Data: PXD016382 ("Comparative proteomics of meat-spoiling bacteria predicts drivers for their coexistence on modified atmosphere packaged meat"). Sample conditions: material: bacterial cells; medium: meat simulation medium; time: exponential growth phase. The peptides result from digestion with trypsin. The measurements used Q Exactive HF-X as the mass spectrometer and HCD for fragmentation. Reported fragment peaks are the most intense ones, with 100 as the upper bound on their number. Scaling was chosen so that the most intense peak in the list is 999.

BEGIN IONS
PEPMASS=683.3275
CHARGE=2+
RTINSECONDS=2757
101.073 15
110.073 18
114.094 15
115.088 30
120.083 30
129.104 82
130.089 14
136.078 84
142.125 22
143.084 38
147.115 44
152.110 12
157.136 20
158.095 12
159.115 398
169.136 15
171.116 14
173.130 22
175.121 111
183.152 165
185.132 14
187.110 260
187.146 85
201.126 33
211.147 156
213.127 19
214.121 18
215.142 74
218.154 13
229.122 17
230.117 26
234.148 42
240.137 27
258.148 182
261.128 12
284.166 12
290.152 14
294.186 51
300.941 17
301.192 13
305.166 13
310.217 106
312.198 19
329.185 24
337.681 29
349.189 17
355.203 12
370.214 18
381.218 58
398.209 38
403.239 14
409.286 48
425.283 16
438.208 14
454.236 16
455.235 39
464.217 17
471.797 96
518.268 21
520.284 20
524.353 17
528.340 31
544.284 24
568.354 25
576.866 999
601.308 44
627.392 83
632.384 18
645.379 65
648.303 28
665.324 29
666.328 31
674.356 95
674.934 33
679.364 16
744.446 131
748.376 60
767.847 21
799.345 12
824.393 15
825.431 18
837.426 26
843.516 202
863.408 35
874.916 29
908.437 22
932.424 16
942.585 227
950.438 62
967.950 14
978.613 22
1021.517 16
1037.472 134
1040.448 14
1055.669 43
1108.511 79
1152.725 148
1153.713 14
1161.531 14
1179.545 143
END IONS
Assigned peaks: 147.115 -> y1+; 234.148 -> y2+; 381.218 -> y3+; 544.284 -> y4+; 601.308 -> y5+; 748.376 -> y6+; 863.408 -> y7+; 950.438 -> y8+; 1037.472 -> y9+; 1108.511 -> y10+; 1179.545 -> y11+; 187.110 -> b2+; 258.148 -> b3+; 329.185 -> b4+; 129.104 -> y1-H2O+; 130.089 -> y1-NH3+; 932.424 -> y8-H2O+; 1161.531 -> y11-H2O+; 240.137 -> b3-H2O+; 398.209 -> b5-H2O+; 159.115 -> a2+; 301.192 -> a4+; 230.117 -> internal AAS; 120.083 -> imm(F); 136.078 -> imm(Y)
Match: SVAASSDFGYFSK 0.99
Modified residues: none; Theoretical neutral mass: 1364.6248 Da; Precursor mass error: +11.4 ppm; Share of listed intensity explained: 33%; Protein: Alpha/beta fold hydrolase (RAK27_14350, A0AAW9K6L1); Position in protein: 42-54; Species: Carnobacterium maltaromaticum; Measured neutral mass: 1364.640 Da
Likely co-fragmented peptide: LTPIVVVNKIDR (2+, m/z 683.93): 175.121 -> y1+; 215.142 -> b2+; 290.152 -> y2+; 312.198 -> b3+; 403.239 -> y3+; 425.283 -> b4+; 524.353 -> b5+; 645.379 -> y5+; 744.446 -> y6+; 843.516 -> y7+; 942.585 -> y8+; 1055.669 -> y9+; 1152.725 -> y10+